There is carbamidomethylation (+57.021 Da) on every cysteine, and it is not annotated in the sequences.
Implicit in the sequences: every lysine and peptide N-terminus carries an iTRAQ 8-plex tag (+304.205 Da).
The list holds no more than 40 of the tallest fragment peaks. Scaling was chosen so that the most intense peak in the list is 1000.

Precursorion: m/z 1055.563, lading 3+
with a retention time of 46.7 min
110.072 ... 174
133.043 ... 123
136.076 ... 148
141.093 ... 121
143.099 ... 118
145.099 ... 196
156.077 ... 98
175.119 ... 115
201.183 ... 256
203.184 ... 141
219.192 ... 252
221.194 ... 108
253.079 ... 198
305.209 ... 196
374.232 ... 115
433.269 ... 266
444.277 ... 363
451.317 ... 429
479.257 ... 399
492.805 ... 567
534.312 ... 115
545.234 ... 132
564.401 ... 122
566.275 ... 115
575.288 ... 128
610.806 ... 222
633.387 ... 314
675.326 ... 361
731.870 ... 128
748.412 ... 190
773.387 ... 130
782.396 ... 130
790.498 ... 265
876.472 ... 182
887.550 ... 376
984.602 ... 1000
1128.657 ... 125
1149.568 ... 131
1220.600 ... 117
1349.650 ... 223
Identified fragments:
ion	m/z
y1	451.317
y2	564.401
y4	790.498
y5	887.550
y5++	444.277
y6	984.602
y6++	492.805
y8	1128.657
b1	433.269
b2	534.312
b3	633.387
b4	748.412
b5	876.472
b8	1149.568
b9	1220.600
b10	1349.650
Imm-C(cam)	133.043
Possible identities:
#1 QTVN(deam)QGSEAELTCIVTGSPPPEIK: 98%
Mods: deamidation on N4
Chemical formula: C122[13C]14H226N34[15N]2O47S
Theoretical neutral mass: 3163.6532 Da
Backbone bonds with an ion: 14 of 23
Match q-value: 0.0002
From protein: Putative basement membrane-specific heparan sulfate proteoglycan core protein isoform X11 (C7M84_005268, A0A3R7SUV3)
Residues whose order the peaks leave open: G6-E8, L11-T16, G17-S18, P21-E22

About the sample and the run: Sample species: Penaeus vannamei. Experimental condition: material: hepatopancreas; treatment: white spot syndrome virus infection; time: 12 h post infection. The peptides result from digestion with trypsin. Tandem mass spectra were obtained on Q Exactive HF.